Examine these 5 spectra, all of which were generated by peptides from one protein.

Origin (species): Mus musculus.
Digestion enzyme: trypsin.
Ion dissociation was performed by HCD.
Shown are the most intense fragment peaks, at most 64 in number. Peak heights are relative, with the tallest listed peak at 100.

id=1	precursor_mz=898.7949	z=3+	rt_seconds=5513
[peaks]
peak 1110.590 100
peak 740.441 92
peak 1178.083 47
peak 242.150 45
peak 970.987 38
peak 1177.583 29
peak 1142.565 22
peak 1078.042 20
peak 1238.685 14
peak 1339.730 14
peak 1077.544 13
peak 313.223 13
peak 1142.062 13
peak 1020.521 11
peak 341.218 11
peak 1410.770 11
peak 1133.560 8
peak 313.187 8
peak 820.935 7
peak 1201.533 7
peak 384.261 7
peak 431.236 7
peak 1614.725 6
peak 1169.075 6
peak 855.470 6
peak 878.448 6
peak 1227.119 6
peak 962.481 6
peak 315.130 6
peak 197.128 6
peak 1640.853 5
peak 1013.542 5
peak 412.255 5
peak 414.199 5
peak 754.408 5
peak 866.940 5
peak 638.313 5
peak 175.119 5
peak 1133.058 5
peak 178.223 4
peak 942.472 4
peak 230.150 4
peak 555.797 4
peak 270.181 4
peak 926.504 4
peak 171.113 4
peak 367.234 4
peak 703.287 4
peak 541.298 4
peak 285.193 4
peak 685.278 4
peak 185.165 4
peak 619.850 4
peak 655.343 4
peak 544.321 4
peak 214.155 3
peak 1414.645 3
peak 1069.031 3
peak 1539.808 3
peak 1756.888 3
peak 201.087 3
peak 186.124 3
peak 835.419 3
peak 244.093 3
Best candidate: AGLVAENVGQDTEATKPSADPVIQQR, probability 99%
Peak identities:
internal GL 171.11
y1 175.12
internal PV 197.13
internal AE 201.09
a3 214.16
internal TK 230.15
b3 242.15
internal EN 244.09
internal GLV 270.18
internal KPS 313.19
a4 313.22
internal AEN 315.13
b4 341.22
a5 384.26
b5 412.26
internal VAEN 414.20
y3 431.24
b6 541.30
y4 544.32
y10++ 555.80
y11++ 619.85
b7-NH3 638.31
b7 655.34
y6 740.44
b8 754.41
y15++ 820.94
y7 855.47
y16++ 878.45
y8 926.50
y17++ 942.47
y18-NH3++ 962.48
y18++ 970.99
y9 1013.54
y19++ 1020.52
y20-NH3++ 1069.03
y20++ 1077.54
y20++ M+1 1078.04
y10 1110.59
y21-H2O++ 1133.06
y21-NH3++ 1133.56
y21++ 1142.06
y21++ M+1 1142.57
y22-NH3++ 1169.08
y22++ 1177.58
y22++ M+1 1178.08
y23++ 1227.12
y11 1238.69
y12 1339.73
y13 1410.77
y14 1539.81
y15 1640.85

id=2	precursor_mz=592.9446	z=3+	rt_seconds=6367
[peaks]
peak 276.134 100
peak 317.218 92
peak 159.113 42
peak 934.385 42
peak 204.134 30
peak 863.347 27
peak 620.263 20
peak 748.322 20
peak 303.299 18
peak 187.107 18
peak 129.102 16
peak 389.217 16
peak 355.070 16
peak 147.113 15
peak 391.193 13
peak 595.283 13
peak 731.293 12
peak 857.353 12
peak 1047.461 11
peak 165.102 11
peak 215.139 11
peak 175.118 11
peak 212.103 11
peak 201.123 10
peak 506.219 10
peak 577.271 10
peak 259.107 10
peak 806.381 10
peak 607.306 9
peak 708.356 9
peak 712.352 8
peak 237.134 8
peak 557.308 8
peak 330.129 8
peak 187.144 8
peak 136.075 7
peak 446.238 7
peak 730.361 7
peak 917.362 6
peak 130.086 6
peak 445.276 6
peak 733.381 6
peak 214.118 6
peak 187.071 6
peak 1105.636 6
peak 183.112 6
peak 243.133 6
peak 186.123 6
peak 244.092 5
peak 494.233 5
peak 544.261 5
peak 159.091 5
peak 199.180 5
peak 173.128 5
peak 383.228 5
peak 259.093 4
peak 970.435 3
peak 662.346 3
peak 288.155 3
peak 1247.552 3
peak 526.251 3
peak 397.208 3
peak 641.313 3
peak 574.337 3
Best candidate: SVTLEEAIADQNDSER, probability 99%
Peak identities:
a2 159.11
y1 175.12
b2 187.11
b3 288.16
internal EEA 330.13
b4-H2O 383.23
y3 391.19
y4 506.22
y5 620.26
b6-H2O 641.31
b7-H2O 712.35
b7 730.36
y6-NH3 731.29
y6 748.32
y7 863.35
y8-NH3 917.36
y8 934.39
y9 1047.46
y11 1247.55

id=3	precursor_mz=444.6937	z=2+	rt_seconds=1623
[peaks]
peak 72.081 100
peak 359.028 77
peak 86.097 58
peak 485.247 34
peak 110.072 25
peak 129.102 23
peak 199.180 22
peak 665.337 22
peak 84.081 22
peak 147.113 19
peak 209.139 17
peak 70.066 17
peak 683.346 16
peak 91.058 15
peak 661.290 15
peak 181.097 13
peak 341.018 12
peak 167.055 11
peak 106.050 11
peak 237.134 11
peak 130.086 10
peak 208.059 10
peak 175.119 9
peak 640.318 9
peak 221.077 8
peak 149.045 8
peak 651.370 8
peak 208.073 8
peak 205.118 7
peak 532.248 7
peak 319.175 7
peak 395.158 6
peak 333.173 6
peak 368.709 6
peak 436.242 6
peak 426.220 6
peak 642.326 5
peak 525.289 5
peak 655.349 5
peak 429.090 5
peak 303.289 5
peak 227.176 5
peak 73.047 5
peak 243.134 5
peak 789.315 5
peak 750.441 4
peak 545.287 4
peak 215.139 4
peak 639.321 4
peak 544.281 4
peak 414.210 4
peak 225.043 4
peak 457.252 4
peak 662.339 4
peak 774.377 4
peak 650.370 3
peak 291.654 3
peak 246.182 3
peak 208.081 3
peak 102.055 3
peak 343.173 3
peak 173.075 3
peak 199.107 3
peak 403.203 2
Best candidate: VC(mmts)DVNHR, probability 99%
Peak identities:
imm V 72.08
imm H 110.07
y1 175.12
a2 221.08
y6++ 395.16
y3 426.22
y4 525.29
y5 640.32
y6 789.32

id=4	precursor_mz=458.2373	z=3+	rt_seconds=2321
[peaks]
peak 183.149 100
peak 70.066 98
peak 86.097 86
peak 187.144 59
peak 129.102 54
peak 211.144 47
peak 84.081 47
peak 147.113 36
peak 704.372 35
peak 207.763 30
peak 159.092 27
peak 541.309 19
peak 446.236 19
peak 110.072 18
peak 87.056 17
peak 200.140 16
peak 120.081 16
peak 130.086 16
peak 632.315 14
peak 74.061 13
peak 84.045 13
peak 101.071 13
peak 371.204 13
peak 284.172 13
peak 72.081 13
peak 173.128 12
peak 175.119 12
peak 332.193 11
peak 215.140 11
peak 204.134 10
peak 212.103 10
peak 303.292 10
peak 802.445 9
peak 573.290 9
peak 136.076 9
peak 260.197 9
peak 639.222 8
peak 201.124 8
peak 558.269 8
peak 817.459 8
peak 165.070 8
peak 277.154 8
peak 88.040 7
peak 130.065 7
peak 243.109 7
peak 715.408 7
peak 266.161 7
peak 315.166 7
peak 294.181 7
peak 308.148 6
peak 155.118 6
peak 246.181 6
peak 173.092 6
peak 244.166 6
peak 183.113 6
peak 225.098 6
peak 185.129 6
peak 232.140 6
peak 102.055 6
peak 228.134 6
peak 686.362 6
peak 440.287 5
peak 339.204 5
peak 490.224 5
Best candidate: NLKPNSSWNQGK, probability 99%
Peak identities:
imm P 70.07
y1++ 74.06
imm Q-NH3 84.05
imm K-NH3 84.08
imm L/I 86.10
a1 87.06
imm Q 101.07
y1-H2O 129.10
y1-NH3 130.09
y1 147.11
imm W 159.09
a2 200.14
y2 204.13
b2 228.13
y5-NH3++ 308.15
y3-NH3 315.17
y3 332.19
b3-NH3 339.20
b7++ 371.20
y4 446.24
y10++ 573.29
y5 632.32

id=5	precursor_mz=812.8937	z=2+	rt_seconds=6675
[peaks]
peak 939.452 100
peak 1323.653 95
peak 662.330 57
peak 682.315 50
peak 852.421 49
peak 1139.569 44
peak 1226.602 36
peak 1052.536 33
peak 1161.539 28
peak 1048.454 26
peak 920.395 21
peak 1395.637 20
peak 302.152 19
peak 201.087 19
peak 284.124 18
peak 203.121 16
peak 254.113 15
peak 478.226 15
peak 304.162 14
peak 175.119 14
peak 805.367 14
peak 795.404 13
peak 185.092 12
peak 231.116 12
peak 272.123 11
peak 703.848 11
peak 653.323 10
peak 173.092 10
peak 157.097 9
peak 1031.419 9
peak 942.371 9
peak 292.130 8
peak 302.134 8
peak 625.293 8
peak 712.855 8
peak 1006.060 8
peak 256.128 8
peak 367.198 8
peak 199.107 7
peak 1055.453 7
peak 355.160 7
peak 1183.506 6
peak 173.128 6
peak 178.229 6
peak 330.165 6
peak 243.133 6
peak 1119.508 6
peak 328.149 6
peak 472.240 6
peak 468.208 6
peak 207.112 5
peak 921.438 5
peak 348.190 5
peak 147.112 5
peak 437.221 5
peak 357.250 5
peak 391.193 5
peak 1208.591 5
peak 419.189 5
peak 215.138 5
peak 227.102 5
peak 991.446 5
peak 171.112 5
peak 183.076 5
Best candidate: EATPSSLSGLGFSSER, probability 99%
Peak identities:
internal PS-CO 157.10
internal GL 171.11
a2 173.09
y1 175.12
b2-H2O 183.08
internal PS 185.09
internal TP 199.11
b2 201.09
internal PSS-H2O 254.11
internal PSS 272.12
b3-H2O 284.12
internal GFS 292.13
b3 302.13
y2 304.16
y3 391.19
b5-H2O 468.21
internal PSSLS 472.24
y4 478.23
y5 625.29
y13-H2O++ 653.32
y13++ 662.33
y6 682.32
y14-H2O++ 703.85
y14++ 712.86
y7 795.40
y8 852.42
y9-H2O 921.44
y9 939.45
y10 1052.54
y11 1139.57
y12-H2O 1208.59
y12 1226.60
y13 1323.65

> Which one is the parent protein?
BCL-6 corepressor (Bcor, Q8CGN4).